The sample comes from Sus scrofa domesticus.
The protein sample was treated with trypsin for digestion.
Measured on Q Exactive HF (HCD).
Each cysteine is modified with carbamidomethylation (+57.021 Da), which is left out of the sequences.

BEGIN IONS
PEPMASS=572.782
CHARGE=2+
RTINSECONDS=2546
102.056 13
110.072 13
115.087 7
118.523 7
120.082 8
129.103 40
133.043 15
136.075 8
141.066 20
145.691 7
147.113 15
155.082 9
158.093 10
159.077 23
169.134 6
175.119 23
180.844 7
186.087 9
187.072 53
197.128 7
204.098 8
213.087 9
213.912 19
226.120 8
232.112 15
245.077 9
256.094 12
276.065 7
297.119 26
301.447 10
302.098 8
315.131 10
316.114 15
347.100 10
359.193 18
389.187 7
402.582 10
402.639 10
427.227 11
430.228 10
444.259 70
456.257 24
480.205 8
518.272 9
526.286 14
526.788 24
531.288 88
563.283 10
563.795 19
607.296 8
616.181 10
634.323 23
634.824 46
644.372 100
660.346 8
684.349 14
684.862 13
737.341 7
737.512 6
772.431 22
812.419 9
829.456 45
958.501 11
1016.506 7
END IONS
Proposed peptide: ADEGQLSPATR [very high, 99%]
Mods: none | Formula: C46H77N15O19 | Backbone bonds with an ion: 7 of 10 | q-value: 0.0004 | Measured neutral mass: 1143.549 Da | Order taken from the database: A1-D2, P8-T10
Annotated peaks:
E immonium: 102.056
y1-NH3: 158.093
a2: 159.077
y1: 175.119
int(GQ): 186.087
b2: 187.072
int(DE): 245.077
int(EGQ-H2O): 297.119
int(DEG): 302.098
int(EGQ): 315.131
b3: 316.114
y4-NH3: 427.227
y4: 444.259
y5: 531.288
y6: 644.372
y7: 772.431
y8-NH3: 812.419
y8: 829.456
y9: 958.501